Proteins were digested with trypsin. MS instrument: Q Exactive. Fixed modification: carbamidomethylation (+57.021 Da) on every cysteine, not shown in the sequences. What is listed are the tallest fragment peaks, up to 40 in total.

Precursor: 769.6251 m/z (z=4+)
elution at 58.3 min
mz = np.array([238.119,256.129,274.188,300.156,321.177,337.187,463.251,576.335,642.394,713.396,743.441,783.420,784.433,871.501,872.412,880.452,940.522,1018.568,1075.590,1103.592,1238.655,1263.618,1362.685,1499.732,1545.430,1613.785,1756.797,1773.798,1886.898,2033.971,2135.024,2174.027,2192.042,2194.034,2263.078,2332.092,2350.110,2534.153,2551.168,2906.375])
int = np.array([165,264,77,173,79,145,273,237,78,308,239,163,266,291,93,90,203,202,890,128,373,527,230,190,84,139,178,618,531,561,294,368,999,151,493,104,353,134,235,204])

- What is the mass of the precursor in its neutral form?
  M = (m/z − 1.00728) × 4 = 3074.471 Da.

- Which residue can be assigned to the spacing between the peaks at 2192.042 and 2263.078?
  Gap of 71.036 observed, consistent with residue mass 71.037 for alanine (A).

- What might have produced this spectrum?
  1) GIPASVSNSAGTFICNHVCYGVAHLAASSK	high

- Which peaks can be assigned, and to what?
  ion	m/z
int(PAS-H2O)	238.119
int(PAS)	256.129
y3	321.177
y5	463.251
y6	576.335
y7	713.396
y8	784.433
y10	940.522
y11	1103.592
y12	1263.618
y13	1362.685
y14	1499.732
y15	1613.785
y16-NH3	1756.797
y17	1886.898
y18	2033.971
y19	2135.024
y20-H2O	2174.027
y20	2192.042
y21	2263.078
y22-H2O	2332.092
y22	2350.110
y24-NH3	2534.153
y24	2551.168

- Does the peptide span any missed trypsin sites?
  Missed sites: 0.

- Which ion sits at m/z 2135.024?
  It is y19 at m/z 2135.024: the last 19 residues (TFICNHVCYGVAHLAASSK), charge 1+.

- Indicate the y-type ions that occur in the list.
  y3, y5, y6, y7, y8, y10, y11, y12, y13, y14, y15, y17, y18, y19, y20, y21, y22 and y24.

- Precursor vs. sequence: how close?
  Since the calculated m/z is 769.6248, the error works out to +0.3 ppm.